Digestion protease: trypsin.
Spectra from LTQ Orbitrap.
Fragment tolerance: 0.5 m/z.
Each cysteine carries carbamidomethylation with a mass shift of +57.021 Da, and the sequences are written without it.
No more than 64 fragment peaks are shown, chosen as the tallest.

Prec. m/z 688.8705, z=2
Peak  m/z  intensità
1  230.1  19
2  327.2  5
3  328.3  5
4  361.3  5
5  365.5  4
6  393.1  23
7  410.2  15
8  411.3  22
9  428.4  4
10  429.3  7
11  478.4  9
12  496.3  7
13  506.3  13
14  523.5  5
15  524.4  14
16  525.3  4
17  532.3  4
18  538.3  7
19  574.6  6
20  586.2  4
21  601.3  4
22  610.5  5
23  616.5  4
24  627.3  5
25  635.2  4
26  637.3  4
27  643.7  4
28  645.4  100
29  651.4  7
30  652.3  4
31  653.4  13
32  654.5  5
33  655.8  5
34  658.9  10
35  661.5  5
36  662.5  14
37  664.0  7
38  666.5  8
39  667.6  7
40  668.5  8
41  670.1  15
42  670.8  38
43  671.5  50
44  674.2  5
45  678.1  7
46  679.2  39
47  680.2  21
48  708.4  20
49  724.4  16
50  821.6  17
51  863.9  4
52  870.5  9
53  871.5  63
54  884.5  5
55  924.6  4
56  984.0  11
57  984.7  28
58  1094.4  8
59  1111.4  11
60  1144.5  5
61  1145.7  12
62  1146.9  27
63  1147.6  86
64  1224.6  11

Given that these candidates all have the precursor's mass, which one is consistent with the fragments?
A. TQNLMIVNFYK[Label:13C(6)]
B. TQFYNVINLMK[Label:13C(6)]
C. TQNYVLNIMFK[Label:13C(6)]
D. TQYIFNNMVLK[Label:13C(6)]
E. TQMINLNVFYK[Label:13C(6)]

D (TQYIFNNMVLK[Label:13C(6)]).

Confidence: 99%
Peak assignments: {"1147.6": "y(9)", "871.5": "y(7)", "984.7": "y(8)", "393.1": "b(3)", "230.1": "b(2)", "724.4": "y(6)", "506.3": "b(4)", "653.4": "b(5)", "1224.6": "b(10)", "1111.4": "b(9)", "478.4": "y(4)-18 or a(4)", "496.3": "y(4)", "654.5": "b(5) M+1"}